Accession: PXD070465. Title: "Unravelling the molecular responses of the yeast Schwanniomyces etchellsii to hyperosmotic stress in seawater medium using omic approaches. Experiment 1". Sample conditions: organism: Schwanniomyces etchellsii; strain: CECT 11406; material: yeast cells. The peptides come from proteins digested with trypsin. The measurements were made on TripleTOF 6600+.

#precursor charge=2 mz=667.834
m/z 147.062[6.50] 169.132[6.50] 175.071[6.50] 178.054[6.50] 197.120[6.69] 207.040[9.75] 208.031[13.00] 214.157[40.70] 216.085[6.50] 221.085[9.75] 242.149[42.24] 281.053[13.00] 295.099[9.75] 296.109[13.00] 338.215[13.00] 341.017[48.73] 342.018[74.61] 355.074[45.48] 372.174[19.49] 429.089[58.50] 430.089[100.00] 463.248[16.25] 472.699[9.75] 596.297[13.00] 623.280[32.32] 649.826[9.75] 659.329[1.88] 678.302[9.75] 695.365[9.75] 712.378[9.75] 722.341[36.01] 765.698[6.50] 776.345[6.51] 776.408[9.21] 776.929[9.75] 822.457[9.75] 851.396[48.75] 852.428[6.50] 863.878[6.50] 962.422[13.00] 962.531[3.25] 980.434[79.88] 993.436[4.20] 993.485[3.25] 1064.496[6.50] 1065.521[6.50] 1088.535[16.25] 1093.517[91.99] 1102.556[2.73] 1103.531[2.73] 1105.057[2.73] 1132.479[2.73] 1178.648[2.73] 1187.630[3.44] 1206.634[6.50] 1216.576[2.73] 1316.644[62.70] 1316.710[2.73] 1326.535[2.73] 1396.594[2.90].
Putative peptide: QIIEEVC(cam)QSTK, 99%
Calculated mass: 1333.6548 Da
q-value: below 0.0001
Annotation:
m/z 147.062[6.50](unassigned) 169.132[6.50](unassigned) 175.071[6.50](unassigned) 178.054[6.50](unassigned) 197.120[6.69](unassigned) 207.040[9.75](unassigned) 208.031[13.00](unassigned) 214.157[40.70](a2) 216.085[6.50](unassigned) 221.085[9.75](unassigned) 242.149[42.24](b2) 281.053[13.00](unassigned) 295.099[9.75](unassigned) 296.109[13.00](unassigned) 338.215[13.00](unassigned) 341.017[48.73](unassigned) 342.018[74.61](unassigned) 355.074[45.48](unassigned) 372.174[19.49](IEE internal) 429.089[58.50](unassigned) 430.089[100.00](unassigned) 463.248[16.25](y4) 472.699[9.75](unassigned) 596.297[13.00](b5-NH3) 623.280[32.32](y5) 649.826[9.75](unassigned) 659.329[1.88](parent-NH3^2+) 678.302[9.75](unassigned) 695.365[9.75](b6-NH3) 712.378[9.75](b6) 722.341[36.01](y6) 765.698[6.50](unassigned) 776.345[6.51](unassigned) 776.408[9.21](unassigned) 776.929[9.75](unassigned) 822.457[9.75](unassigned) 851.396[48.75](y7) 852.428[6.50](unassigned) 863.878[6.50](unassigned) 962.422[13.00](y8-H2O) 962.531[3.25](unassigned) 980.434[79.88](y8) 993.436[4.20](unassigned) 993.485[3.25](unassigned) 1064.496[6.50](unassigned) 1065.521[6.50](unassigned) 1088.535[16.25](unassigned) 1093.517[91.99](y9) 1102.556[2.73](unassigned) 1103.531[2.73](unassigned) 1105.057[2.73](unassigned) 1132.479[2.73](unassigned) 1178.648[2.73](unassigned) 1187.630[3.44](unassigned) 1206.634[6.50](unassigned) 1216.576[2.73](unassigned) 1316.644[62.70](unassigned) 1316.710[2.73](unassigned) 1326.535[2.73](unassigned) 1396.594[2.90](unassigned).